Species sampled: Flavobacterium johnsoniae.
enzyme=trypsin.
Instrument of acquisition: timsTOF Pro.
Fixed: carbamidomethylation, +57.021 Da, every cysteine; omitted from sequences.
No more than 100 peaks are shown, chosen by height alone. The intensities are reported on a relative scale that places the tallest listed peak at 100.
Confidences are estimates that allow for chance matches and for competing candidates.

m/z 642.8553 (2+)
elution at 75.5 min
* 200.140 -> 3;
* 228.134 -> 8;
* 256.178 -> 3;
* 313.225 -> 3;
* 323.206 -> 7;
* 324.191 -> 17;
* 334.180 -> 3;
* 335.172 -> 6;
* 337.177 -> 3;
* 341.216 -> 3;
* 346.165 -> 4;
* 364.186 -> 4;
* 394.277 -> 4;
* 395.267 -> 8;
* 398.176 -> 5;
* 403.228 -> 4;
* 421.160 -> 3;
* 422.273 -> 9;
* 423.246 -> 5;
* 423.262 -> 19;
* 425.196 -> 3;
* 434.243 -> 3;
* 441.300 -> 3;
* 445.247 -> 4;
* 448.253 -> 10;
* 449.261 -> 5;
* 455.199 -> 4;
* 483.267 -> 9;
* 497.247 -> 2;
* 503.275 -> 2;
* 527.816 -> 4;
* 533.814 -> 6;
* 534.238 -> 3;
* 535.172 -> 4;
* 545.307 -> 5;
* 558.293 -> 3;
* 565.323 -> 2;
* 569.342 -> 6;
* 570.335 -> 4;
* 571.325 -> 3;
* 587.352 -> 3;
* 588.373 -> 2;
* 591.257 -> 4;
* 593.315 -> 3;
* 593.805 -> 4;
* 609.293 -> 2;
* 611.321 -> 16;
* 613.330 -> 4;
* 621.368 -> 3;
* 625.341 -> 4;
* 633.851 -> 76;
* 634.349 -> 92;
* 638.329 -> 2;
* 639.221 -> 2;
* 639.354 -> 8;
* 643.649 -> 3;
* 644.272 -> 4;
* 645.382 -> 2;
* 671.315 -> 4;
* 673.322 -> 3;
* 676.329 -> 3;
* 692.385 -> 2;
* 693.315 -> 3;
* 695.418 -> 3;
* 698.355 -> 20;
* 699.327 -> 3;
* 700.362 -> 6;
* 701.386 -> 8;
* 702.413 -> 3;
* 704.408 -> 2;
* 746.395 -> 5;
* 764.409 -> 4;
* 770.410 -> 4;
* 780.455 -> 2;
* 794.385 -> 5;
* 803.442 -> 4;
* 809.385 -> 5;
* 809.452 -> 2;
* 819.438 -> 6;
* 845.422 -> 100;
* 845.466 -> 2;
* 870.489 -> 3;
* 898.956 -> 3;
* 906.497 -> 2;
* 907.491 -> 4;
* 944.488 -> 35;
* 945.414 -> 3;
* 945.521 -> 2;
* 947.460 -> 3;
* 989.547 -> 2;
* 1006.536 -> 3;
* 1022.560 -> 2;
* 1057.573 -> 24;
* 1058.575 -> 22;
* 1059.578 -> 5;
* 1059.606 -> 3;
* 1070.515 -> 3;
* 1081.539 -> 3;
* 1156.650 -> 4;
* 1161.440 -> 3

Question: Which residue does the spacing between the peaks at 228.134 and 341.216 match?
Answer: The gap amounts to 113.082; the matching residue is leucine or isoleucine (L/I) at residue mass 113.084.

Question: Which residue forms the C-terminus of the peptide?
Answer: Residue: lysine (K).

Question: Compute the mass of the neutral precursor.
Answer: Evaluating 2 × (m/z − 1.00728) gives 1283.696 Da.

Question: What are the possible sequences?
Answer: QVLVFSYIGMK (0.99)

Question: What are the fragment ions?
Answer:
y3 335.172
y4 448.253
y5 611.321
y6 698.355
y7 845.422
y8 944.488
y9 1057.573
y10 1156.650
b2 228.134
b3 341.216
b5 587.352
b3-H2O 323.206
b3-NH3 324.191
b4-H2O 422.273
b4-NH3 423.262
b5-H2O 569.342
b5-NH3 570.335
b7-H2O 819.438
b9-H2O 989.547
a2 200.140
a3 313.225
precursor-H2O++ 633.851
precursor-NH3++ 634.349
internal SYI 364.186
y9 13C 1058.575
y9 13C2 1059.578

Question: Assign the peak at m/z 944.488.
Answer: The ion at m/z 944.488 is y8, corresponding to the last 8 residues (VFSYIGMK), charge 1+.

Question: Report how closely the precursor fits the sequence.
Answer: The deviation from the calculated m/z of 642.8547 is +1.0 ppm.

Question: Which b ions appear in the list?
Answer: b2, b3 and b5.